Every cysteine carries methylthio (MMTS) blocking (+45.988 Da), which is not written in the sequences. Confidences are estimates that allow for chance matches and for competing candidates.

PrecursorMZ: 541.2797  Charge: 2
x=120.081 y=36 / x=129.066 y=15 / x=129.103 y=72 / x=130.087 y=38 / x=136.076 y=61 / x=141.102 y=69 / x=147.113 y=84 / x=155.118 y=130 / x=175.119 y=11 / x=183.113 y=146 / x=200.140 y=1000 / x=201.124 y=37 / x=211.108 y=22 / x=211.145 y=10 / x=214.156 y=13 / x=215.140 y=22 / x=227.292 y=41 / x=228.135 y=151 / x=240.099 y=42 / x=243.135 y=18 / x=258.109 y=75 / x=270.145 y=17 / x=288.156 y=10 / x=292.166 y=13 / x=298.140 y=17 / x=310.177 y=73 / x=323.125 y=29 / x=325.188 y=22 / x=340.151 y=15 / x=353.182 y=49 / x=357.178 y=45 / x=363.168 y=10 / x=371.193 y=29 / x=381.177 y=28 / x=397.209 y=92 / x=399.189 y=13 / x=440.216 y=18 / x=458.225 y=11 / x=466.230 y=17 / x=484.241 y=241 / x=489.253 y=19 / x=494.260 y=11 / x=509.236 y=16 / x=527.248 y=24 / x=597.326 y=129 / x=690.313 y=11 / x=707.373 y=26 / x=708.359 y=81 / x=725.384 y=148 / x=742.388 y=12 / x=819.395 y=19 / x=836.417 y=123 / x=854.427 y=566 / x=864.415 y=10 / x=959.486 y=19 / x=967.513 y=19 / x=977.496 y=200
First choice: NIEQISSYK
Conf.: 0.99
Alternative assignments: -
PTMs: none
Molecular formula: C47H76N12O17
Error: -0.3 ppm
Matched intensity: 81%
Bonds covered: 8 of 8
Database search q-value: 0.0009
Protein match: Keratin, type I cytoskeletal 10 (KRT10, P13645)
Residues: 354-362
Protein's organism: Homo sapiens
Measured neutral mass: 1080.545 Da
Specificity: one end was not made by the enzyme
Stretches of unproven order: none
Explained peaks: 129.10 is y(1)-H2O, 130.09 is y(1)-NH3, 136.08 is Imm-Y, 147.11 is y(1), 183.11 is IS-H2O internal, 200.14 is a(2), 201.12 is IS internal, 211.11 is b(2)-NH3, 215.14 is IE-CO internal, 228.14 is b(2), 240.10 is EQ-H2O internal, 243.14 is IE internal, 258.11 is EQ internal, 270.15 is ISS-H2O internal, 288.16 is ISS internal, 292.17 is y(2)-H2O, 310.18 is y(2), 340.15 is b(3)-NH3, 353.18 is IEQ-H2O internal, 357.18 is b(3), 371.19 is IEQ internal, 397.21 is y(3), 458.23 is EQIS internal, 466.23 is y(4)-H2O, 484.24 is y(4), 597.33 is y(5), 707.37 is y(6)-H2O, 708.36 is y(6)-NH3, 725.38 is y(6), 836.42 is y(7)-H2O, 854.43 is y(7), 967.51 is y(8)

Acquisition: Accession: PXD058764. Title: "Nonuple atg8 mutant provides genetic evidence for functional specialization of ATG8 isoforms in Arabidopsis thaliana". Species sampled: Arabidopsis thaliana. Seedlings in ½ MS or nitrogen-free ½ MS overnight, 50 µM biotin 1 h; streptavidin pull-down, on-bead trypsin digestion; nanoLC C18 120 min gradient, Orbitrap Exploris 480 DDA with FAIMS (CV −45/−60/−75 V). The sample: strain: Col-0; material: seedlings, 7-day-old; extract: streptavidin pull-down of biotinylated proteins, on-bead trypsin digest. Protein digestion was performed with trypsin. The measurements used Orbitrap Exploris 480 as the mass spectrometer and HCD for fragmentation.